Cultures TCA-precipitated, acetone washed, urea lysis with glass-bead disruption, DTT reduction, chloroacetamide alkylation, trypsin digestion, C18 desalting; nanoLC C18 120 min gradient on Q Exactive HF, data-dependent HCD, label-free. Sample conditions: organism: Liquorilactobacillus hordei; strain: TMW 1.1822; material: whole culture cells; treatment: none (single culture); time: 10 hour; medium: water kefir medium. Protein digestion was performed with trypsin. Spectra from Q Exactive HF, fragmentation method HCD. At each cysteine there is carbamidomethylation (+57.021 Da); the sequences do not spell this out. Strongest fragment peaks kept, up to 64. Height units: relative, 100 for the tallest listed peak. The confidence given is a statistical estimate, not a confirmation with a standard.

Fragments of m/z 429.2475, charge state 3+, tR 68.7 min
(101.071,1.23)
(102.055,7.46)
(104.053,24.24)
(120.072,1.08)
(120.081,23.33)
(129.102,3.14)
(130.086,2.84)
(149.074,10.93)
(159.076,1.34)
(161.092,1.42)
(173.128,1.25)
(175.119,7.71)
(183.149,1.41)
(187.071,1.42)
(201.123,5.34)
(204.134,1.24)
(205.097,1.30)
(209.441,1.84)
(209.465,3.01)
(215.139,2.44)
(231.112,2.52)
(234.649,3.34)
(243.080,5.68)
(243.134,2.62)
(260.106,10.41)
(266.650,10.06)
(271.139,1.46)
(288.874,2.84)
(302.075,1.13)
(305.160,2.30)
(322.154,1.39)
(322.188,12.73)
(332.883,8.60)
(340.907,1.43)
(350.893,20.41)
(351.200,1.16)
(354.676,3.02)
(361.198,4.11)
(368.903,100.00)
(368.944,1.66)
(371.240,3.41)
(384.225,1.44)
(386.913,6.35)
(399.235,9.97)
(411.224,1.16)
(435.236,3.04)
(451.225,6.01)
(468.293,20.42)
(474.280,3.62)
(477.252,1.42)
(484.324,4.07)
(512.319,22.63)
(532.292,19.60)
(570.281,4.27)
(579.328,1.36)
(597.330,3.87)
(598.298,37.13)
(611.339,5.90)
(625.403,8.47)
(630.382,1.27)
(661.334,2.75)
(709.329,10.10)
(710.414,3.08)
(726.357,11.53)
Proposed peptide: KAGAAILEPIM[Oxidation]R (0.99)
Modified residues: oxidation on M11
Monoisotopic mass: 1284.7224 Da
Precursor error: -1.3 ppm
Backbone bonds with an ion: 7 of 11
Protein: Elongation factor G (fusA, A0A3Q8C8L0)
Protein positions: 597-608
Organism: Liquorilactobacillus hordei
Observed mass: 1284.721 Da
Residues whose order the peaks leave open: K1-A5
Annotated peaks: 102.055 -> immonium E | 104.053 -> immonium M | 120.081 -> b3-H2O^2 | 175.119 -> y1 | 234.649 -> y4-CH4SO^2 | 266.650 -> y4^2 | 271.139 -> int AGAA | 322.154 -> y2 | 371.240 -> a5 | 399.235 -> b5 | 435.236 -> y3 | 468.293 -> y4-CH4SO | 474.280 -> b10-NH3^2 | 484.324 -> a6 | 512.319 -> b6 | 532.292 -> y4 | 625.403 -> b7 | 661.334 -> y5